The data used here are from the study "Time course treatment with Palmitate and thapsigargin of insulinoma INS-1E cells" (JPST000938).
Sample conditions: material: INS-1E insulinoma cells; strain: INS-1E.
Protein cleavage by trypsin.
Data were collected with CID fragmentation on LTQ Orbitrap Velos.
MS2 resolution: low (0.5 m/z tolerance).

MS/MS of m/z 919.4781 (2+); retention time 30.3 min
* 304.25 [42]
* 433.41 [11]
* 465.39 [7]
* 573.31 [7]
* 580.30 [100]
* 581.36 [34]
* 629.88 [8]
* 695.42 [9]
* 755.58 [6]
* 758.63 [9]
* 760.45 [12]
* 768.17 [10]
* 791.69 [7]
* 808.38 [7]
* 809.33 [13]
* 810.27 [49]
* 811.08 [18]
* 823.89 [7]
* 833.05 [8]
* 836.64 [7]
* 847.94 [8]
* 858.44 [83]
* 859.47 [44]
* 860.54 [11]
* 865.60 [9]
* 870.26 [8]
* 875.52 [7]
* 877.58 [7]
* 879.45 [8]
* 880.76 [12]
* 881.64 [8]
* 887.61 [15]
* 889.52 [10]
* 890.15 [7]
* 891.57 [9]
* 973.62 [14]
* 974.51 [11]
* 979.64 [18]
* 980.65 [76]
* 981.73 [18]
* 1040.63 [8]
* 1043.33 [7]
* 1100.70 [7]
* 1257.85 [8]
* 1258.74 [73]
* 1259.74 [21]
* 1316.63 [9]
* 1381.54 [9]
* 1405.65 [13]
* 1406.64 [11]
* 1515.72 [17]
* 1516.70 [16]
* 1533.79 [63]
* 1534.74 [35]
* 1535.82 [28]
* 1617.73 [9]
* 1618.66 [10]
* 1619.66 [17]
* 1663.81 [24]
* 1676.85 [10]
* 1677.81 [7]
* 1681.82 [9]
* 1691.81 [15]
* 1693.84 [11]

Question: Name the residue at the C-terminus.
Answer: The residue is arginine (R).

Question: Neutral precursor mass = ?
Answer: 1836.942 Da; that is (m/z − 1.00728) times 2.

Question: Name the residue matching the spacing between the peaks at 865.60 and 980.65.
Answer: Gap: 115.05 | Match: aspartate (D) | Residue mass: 115.03

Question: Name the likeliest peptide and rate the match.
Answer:
  (+304.21)-QK(+304.21)DYDFEER 99%

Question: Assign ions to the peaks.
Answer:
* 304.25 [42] y2
* 433.41 [11] b1 or y3
* 465.39 [7] n/a
* 573.31 [7] n/a
* 580.30 [100] y4
* 581.36 [34] y4 isotope
* 629.88 [8] b5^2
* 695.42 [9] y5
* 755.58 [6] n/a
* 758.63 [9] n/a
* 760.45 [12] n/a
* 768.17 [10] b7^2
* 791.69 [7] n/a
* 808.38 [7] n/a
* 809.33 [13] n/a
* 810.27 [49] n/a
* 811.08 [18] n/a
* 823.89 [7] n/a
* 833.05 [8] n/a
* 836.64 [7] n/a
* 847.94 [8] n/a
* 858.44 [83] y6
* 859.47 [44] y6 isotope
* 860.54 [11] n/a
* 865.60 [9] b2
* 870.26 [8] n/a
* 875.52 [7] n/a
* 877.58 [7] n/a
* 879.45 [8] n/a
* 880.76 [12] n/a
* 881.64 [8] n/a
* 887.61 [15] n/a
* 889.52 [10] n/a
* 890.15 [7] n/a
* 891.57 [9] n/a
* 973.62 [14] y7
* 974.51 [11] y7 isotope
* 979.64 [18] n/a
* 980.65 [76] b3
* 981.73 [18] b3 isotope
* 1040.63 [8] n/a
* 1043.33 [7] n/a
* 1100.70 [7] n/a
* 1257.85 [8] n/a
* 1258.74 [73] b5
* 1259.74 [21] b5 isotope
* 1316.63 [9] n/a
* 1381.54 [9] n/a
* 1405.65 [13] y8 or b6
* 1406.64 [11] n/a
* 1515.72 [17] n/a
* 1516.70 [16] n/a
* 1533.79 [63] n/a
* 1534.74 [35] n/a
* 1535.82 [28] n/a
* 1617.73 [9] n/a
* 1618.66 [10] n/a
* 1619.66 [17] n/a
* 1663.81 [24] b8
* 1676.85 [10] n/a
* 1677.81 [7] n/a
* 1681.82 [9] n/a
* 1691.81 [15] n/a
* 1693.84 [11] n/a

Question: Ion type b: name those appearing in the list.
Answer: b2, b3, b5, b7 and b8.

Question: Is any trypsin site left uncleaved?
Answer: After K2; 1 in total.

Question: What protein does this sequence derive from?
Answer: Zinc finger matrin-type protein 2 (Zmat2, A6J341, Rattus norvegicus), residues 137 to 145.

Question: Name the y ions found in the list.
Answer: y2, y4, y5, y6 and y7.